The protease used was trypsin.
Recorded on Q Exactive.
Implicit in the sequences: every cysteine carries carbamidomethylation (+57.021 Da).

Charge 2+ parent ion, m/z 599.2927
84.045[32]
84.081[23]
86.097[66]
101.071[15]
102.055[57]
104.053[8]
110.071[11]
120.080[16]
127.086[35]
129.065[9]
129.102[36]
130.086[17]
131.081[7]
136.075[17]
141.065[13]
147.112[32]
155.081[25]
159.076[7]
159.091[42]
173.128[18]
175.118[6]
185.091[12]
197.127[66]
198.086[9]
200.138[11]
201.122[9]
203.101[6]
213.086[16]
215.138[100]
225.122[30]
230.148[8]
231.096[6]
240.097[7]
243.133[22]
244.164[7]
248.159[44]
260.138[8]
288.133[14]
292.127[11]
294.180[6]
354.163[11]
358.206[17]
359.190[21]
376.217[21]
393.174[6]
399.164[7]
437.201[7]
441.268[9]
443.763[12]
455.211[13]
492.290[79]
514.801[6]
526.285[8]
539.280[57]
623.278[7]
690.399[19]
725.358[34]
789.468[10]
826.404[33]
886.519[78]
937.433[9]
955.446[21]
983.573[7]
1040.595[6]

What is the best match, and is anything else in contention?
ELETWYQTK (very strong, 99%)

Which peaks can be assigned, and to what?
* 147.112 = y1
* 248.159 = y2
* 376.217 = y3
* 539.280 = y4
* 725.358 = y5
* 826.404 = y6
* 955.446 = y7
* 243.133 = b2
* 129.102 = y1-H2O
* 130.086 = y1-NH3
* 230.148 = y2-H2O
* 358.206 = y3-H2O
* 359.190 = y3-NH3
* 937.433 = y7-H2O
* 225.122 = b2-H2O
* 354.163 = b3-H2O
* 455.211 = b4-H2O
* 102.055 = a1
* 215.138 = a2
* 203.101 = internal ET-CO
* 213.086 = internal ET-H2O
* 231.096 = internal ET
* 260.138 = internal TW-CO
* 288.133 = internal TW
* 292.127 = internal YQ
* 393.174 = internal YQT
* 84.045 = Imm-E-H2O
* 84.081 = Imm-K-NH3
* 86.097 = Imm-L/I
* 101.071 = Imm-Q
* 136.075 = Imm-Y
* 159.091 = Imm-W

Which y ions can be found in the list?
y1, y2, y3, y4, y5, y6 and y7.

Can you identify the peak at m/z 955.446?
m/z 955.446 is assigned as y7, that is, the last 7 residues (ETWYQTK), charge 1+.

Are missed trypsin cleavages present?
Zero missed sites.